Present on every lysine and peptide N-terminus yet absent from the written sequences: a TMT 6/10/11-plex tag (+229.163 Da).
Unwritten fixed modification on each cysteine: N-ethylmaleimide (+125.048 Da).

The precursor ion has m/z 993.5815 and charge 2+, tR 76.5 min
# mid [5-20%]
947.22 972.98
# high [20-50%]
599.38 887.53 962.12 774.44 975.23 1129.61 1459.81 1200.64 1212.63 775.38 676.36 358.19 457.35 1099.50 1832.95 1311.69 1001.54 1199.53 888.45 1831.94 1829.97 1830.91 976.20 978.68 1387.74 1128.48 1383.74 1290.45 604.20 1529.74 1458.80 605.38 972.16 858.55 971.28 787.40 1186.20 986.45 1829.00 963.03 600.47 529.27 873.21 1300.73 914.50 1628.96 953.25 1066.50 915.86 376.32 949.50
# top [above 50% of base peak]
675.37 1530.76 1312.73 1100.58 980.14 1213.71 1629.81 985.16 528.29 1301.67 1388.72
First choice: QVAASTAQLLVACK [99%]
Mods: only the fixed ones
Formula: C82[13C]8H154N20[15N]2O25S
Precursor mass error: +5.0 ppm
Matched intensity: 38%
Backbone bonds with an ion: 13 of 13
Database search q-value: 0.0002
Neutral mass: 1985.148 Da
Fragment annotation:
y1 +K: 376.32
y2 +C: 604.20
y3 +A: 675.37
y4 +V: 774.44
y5 +L: 887.53
y7 +QL: 1128.48
y8 +A: 1199.53
y9 +T: 1300.73
y10 +S: 1387.74
y11 +A: 1458.80
y12 +A: 1529.74
y13 +V: 1628.96
b1 +Q: 358.19
b2 +V: 457.35
b3 +A: 528.29
b4 +A: 599.38
b6 +ST: 787.40
b7 +A: 858.55
b8 +Q: 986.45
b9 +L: 1099.50
b10 +L: 1212.63
b11 +V: 1311.69
b3 13C: 529.27
y3 13C: 676.36
y5 13C: 888.45

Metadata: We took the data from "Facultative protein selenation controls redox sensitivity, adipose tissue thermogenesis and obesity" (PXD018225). The sample was prepared from Mus musculus. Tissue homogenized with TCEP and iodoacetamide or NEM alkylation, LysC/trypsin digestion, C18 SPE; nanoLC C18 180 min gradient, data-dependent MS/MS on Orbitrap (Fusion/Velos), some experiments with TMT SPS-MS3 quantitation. The peptides come from proteins digested with trypsin. Fragmentation by CID; spectra measured on LTQ Orbitrap Velos. Low-resolution MS/MS; allow 0.5 m/z on fragment masses.